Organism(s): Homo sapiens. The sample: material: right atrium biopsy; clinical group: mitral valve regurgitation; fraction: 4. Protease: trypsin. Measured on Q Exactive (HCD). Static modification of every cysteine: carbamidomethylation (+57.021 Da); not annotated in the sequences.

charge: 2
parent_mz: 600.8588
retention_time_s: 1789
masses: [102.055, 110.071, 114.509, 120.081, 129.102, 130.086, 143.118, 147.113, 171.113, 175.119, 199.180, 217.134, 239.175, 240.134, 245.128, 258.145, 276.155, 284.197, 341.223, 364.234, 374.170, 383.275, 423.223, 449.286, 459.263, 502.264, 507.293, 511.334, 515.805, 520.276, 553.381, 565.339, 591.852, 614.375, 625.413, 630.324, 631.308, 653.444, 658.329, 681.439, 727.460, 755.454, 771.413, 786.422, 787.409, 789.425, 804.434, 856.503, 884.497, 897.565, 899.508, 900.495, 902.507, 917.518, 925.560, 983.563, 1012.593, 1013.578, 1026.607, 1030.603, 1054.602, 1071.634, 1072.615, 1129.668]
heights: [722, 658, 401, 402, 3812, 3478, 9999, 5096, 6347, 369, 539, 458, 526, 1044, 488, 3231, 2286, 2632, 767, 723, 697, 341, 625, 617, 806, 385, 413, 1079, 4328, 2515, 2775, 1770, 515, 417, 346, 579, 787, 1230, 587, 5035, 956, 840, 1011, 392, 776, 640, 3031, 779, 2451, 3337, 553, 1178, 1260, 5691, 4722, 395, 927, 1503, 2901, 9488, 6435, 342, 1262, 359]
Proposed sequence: AVLLRQPFEK, probability 99%
Molecular formula: C56H93N15O14
Monoisotopic mass: 1199.7026 Da
Explained intensity: 87%
Bonds covered: 9 of 9
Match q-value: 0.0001
Organism: Homo sapiens
Ion assignments:
102.055,imm E
120.081,imm F
129.102,y1-H2O
130.086,y1-NH3
143.118,a2
147.113,y1
171.113,b2
217.134,int. PF-CO
245.128,int. PF
258.145,y2-H2O
276.155,y2
284.197,b3
341.223,b6^2
374.170,int. PFE
383.275,int. LLR
423.223,y3
459.263,y7^2
502.264,y4-H2O
507.293,y8-NH3^2
511.334,int. LLRQ
515.805,y8^2
520.276,y4
553.381,b5
565.339,y9^2
591.852,p-H2O^2
630.324,y5-H2O
631.308,y5-NH3
653.444,a6
681.439,b6
786.422,y6-H2O
787.409,y6-NH3
804.434,y6
897.565,a8
899.508,y7-H2O
900.495,y7-NH3
917.518,y7
925.560,b8
1012.593,y8-H2O
1013.578,y8-NH3
1026.607,a9
1030.603,y8
1054.602,b9
1129.668,y9